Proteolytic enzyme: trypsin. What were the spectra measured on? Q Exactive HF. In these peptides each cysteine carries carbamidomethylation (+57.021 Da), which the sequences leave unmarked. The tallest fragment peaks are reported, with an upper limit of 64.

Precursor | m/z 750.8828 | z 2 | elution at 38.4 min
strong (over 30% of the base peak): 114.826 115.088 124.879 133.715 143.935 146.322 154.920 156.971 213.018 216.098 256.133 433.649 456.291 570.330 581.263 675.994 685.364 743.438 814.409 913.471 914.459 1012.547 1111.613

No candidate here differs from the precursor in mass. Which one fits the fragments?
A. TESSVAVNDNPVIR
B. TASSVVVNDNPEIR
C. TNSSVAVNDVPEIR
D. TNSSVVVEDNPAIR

TNSSVVVEDNPAIR (D).

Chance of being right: 90%
Annotation:
913.471: y8+
1012.547: y9+
814.409: y7+
685.364: y6+
216.098: b2+
570.330: y5+
456.291: y4+
1111.613: y10+